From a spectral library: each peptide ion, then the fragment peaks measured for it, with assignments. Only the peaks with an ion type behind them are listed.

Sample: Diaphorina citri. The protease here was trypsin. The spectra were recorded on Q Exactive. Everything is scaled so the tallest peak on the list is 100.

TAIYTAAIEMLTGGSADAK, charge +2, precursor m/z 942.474
x=130.09 y=19 = y1-NH3
x=136.08 y=67 = immonium Y
x=145.10 y=23 = a2
x=147.11 y=29 = y1
x=173.09 y=48 = b2
x=201.12 y=22 = y2-NH3
x=218.15 y=26 = y2
x=286.18 y=46 = b3
x=315.17 y=12 = y3-H2O
x=318.14 y=18 = internal-YTA-H2O
x=336.16 y=13 = internal-YTA
x=404.22 y=12 = y4
x=522.29 y=13 = a5
x=548.27 y=23 = y6
x=550.28 y=16 = b5
x=603.31 y=30 = b6-H2O
x=605.29 y=75 = y7
x=674.35 y=29 = b7-H2O
x=688.33 y=15 = y8-H2O
x=692.36 y=20 = b7
x=706.34 y=68 = y8
x=819.42 y=39 = y9
x=950.46 y=47 = y10
x=1079.50 y=100 = y11
x=1192.59 y=70 = y12
x=1263.65 y=57 = y13
x=1334.65 y=35 = y14
x=1335.66 y=38 = y14 iso1
x=1435.70 y=53 = y15
x=1598.79 y=17 = y16
Conf.: confident, 99%

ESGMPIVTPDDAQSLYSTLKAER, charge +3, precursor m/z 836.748
x=175.12 y=22 = y1
x=199.07 y=12 = b2-H2O
x=256.09 y=37 = b3-H2O
x=274.10 y=87 = b3
x=304.16 y=10 = y2
x=310.21 y=36 = internal-PIV
x=314.14 y=6 = internal-TPD
x=328.11 y=20 = internal-PDD
x=375.20 y=9 = y3
x=387.13 y=17 = b4-H2O
x=399.15 y=14 = internal-PDDA
x=411.26 y=27 = internal-PIVT
x=503.29 y=16 = y4
x=527.21 y=12 = internal-PDDAQ
x=616.38 y=8 = y5
x=683.87 y=8 = y12^2
x=717.42 y=11 = y6
x=804.46 y=29 = y7
x=847.42 y=81 = y15^2
x=847.92 y=100 = y15^2 iso1
x=889.44 y=11 = y16-NH3^2
x=897.94 y=48 = y16^2
x=947.48 y=34 = y17^2
x=967.52 y=38 = y8
x=1052.55 y=52 = y19^2
x=1080.61 y=17 = y9
x=1167.64 y=37 = y10
x=1295.69 y=9 = y11
x=1366.74 y=18 = y12
x=1693.85 y=34 = y15
Conf.: confident, 99%